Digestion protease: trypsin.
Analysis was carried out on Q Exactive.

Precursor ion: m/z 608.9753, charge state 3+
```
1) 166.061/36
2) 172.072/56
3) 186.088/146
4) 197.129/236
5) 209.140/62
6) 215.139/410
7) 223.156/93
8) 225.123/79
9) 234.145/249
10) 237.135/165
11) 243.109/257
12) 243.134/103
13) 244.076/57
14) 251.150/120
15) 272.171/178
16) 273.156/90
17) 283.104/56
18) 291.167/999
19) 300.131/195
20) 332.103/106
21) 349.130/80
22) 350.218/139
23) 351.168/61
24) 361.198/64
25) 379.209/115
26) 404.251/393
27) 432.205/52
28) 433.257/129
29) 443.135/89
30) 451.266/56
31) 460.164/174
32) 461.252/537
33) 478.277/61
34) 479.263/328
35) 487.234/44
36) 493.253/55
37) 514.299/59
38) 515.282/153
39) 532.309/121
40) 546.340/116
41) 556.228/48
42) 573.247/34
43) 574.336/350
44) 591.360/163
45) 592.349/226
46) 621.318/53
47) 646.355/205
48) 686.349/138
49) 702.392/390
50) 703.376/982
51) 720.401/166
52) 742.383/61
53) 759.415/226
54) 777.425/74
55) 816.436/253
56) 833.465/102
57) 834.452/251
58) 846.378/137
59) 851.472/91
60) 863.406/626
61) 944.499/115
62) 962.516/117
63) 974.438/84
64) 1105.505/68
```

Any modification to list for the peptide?
Yep: carbamidomethylation on C10.

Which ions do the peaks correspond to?
234.145 -> y2 +SK, 291.167 -> y3 +G, 404.251 -> y4 +I, 532.309 -> y5 +Q, 646.355 -> y6 +N, 703.376 -> y7 +G, 863.406 -> y8 +C[Carbamidomethyl], 432.205 -> y8++, 1105.505 -> y11 +GGQ, 243.134 -> b2 +EI, 592.349 -> b5 +LHV, 720.401 -> b6 +Q, 777.425 -> b7 +G, 834.452 -> b8 +G, 962.516 -> b9 +Q, 273.156 -> y3-H2O, 514.299 -> y5-H2O, 515.282 -> y5-NH3, 686.349 -> y7-NH3, 846.378 -> y8-NH3, 974.438 -> y9-NH3, 487.234 -> y9-H2O++, 225.123 -> b2-H2O, 574.336 -> b5-H2O, 702.392 -> b6-H2O, 759.415 -> b7-H2O, 816.436 -> b8-H2O, 944.499 -> b9-H2O, 215.139 -> a2, 172.072 -> internal GN, 186.088 -> internal QG, 209.140 -> internal HV-CO, 223.156 -> internal LH-CO, 237.135 -> internal HV, 243.109 -> internal NQ, 251.150 -> internal LH, 300.131 -> internal GNQ, 332.103 -> internal C[Carbamidomethyl]GN, 350.218 -> internal LHV, 460.164 -> internal QC[Carbamidomethyl]GN, 478.277 -> internal LHVQ

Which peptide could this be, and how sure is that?
EILHVQGGQC[Carbamidomethyl]GNQIGSK (prob. 99%)

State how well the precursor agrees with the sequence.
The error is +5.1 ppm, given a calculated m/z of 608.9722.

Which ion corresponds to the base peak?
The signal at m/z 291.167 corresponds to y3, namely the last 3 residues (GSK), charge 1+.

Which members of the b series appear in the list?
b2, b5, b6, b7, b8 and b9.

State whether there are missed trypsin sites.
No, none.